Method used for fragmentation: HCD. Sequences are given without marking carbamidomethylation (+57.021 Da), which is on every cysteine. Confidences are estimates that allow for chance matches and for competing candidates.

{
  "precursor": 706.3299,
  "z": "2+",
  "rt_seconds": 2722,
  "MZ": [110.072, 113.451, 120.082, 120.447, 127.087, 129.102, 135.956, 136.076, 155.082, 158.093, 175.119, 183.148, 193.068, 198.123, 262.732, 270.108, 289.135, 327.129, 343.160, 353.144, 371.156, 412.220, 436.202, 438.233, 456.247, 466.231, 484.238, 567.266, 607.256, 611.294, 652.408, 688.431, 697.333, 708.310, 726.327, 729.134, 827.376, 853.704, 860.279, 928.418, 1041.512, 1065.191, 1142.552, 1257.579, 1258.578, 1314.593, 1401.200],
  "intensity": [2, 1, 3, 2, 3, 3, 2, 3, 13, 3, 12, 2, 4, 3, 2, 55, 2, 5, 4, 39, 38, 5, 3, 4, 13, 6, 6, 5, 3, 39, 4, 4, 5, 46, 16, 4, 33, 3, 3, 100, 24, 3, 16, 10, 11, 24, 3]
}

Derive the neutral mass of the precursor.
1410.645 Da, calculated as (m/z − 1.00728) × 2.

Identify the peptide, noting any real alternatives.
PGDTITTDTGFMR
P(correct): 0.99
Also possible: none

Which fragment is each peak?
| m/z | ion |
|---|---|
| 120.082 | imm F |
| 127.087 | a2 |
| 155.082 | b2 |
| 158.093 | y1-NH3 |
| 175.119 | y1 |
| 270.108 | b3 |
| 289.135 | y2-NH3 |
| 343.160 | a4 |
| 353.144 | b4-H2O |
| 371.156 | b4 |
| 436.202 | y3-NH3 |
| 456.247 | a5 |
| 466.231 | b5-H2O |
| 484.238 | b5 |
| 611.294 | y5 |
| 697.333 | precursor-H2O²⁺ |
| 708.310 | y6-H2O |
| 726.327 | y6 |
| 827.376 | y7 |
| 928.418 | y8 |
| 1041.512 | y9 |
| 1142.552 | y10 |
| 1257.579 | y11 |
| 1258.578 | y11 M+1 |
| 1314.593 | y12 |